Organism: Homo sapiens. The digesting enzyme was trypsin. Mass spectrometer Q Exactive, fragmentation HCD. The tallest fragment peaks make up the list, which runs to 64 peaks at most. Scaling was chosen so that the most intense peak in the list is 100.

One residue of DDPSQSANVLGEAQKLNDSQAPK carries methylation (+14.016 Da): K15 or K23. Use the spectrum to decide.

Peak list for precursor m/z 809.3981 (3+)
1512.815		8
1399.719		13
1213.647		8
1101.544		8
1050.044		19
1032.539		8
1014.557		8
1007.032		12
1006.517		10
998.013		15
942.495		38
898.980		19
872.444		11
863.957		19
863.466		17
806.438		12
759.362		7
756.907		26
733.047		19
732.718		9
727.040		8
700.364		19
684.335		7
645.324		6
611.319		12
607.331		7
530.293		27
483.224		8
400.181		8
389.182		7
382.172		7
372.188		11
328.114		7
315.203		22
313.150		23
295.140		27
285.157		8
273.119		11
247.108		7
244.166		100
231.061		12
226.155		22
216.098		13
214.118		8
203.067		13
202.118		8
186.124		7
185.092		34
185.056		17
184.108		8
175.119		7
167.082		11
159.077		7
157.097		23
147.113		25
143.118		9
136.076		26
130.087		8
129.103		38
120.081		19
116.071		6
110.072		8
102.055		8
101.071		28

The position is K15, as in DDPSQSANVLGEAQK(+14.02)LNDSQAPK. Placement on K15 fits y1+ at 147.113, y2+ at 244.166 and y5+ at 530.293; placement on K23 does not.

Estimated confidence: probable
Peak assignments:
mz,ion
147.113,y1+
244.166,y2+
315.203,y3+
530.293,y5+
645.324,y6+
759.362,y7+
872.444,y8+
1014.557,y9+
1213.647,y11+
607.331,y11++
1399.719,y13+
700.364,y13++
1512.815,y14+
756.907,y14++
806.438,y15++
863.466,y16++
898.980,y17++
942.495,y18++
1006.517,y19++
1050.044,y20++
732.718,y21+++
231.061,b2+
328.114,b3+
129.103,y1-H2O+
130.087,y1-NH3+
226.155,y2-H2O+
998.013,y19-NH3++
203.067,a2+
157.097,int. PS-CO
159.077,int. SA
167.082,int. PS-H2O
185.092,int. PS
186.124,int. NV-CO
214.118,int. NV
216.098,int. SQ
273.119,int. SAN
285.157,int. ANV
295.140,int. PSQ-H2O
313.150,int. PSQ
372.188,int. SANV
400.181,int. PSQS
101.071,immonium Q
102.055,immonium E
733.047,y21+++ isotope